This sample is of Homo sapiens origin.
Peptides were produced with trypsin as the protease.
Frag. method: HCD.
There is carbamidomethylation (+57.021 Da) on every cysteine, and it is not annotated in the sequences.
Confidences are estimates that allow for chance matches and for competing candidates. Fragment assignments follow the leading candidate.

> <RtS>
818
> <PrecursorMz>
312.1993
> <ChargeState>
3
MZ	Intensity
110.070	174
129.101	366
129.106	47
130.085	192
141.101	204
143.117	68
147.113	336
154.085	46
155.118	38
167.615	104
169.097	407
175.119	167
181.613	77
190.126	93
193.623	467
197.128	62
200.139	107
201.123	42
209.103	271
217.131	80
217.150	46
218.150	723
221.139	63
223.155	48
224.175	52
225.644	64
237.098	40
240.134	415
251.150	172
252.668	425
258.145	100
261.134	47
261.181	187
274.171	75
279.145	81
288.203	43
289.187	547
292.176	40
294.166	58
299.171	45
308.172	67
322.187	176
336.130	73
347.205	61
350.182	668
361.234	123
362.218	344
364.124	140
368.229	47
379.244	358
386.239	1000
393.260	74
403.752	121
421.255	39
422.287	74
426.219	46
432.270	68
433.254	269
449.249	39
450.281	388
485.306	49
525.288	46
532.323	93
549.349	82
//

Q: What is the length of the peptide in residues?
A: 9 amino acid residues.

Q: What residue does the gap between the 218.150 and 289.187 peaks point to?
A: The difference is 71.037, which corresponds to alanine (A), residue mass 71.037.

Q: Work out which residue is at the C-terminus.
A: K = lysine.

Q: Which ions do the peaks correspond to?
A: imm(H) = 110.07, y1-H2O = 129.10, y1-NH3 = 130.09, int PA-CO = 141.10, y1 = 147.11, int PA = 169.10, b3-NH3++ = 181.61, b3++ = 190.13, y4++ = 193.62, int VP = 197.13, y2-H2O = 200.14, y2-NH3 = 201.12, int HA = 209.10, b4-NH3++ = 217.13, y2 = 218.15, int LH-CO = 223.16, b2-H2O = 224.18, b4++ = 225.64, int PAA = 240.13, int LH = 251.15, y3 = 289.19, int HAV = 308.17, int LHA = 322.19, y7++ = 347.21, b3-H2O = 361.23, b3-NH3 = 362.22, y4-H2O = 368.23, b3 = 379.24, y4 = 386.24, int LHAV = 421.26, a4 = 422.29, b4-H2O = 432.27, b4-NH3 = 433.25, b4 = 450.28, y5 = 485.31, b5-NH3 = 532.32, b5 = 549.35

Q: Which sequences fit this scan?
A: KLHAVPAAK (confidence 0.99)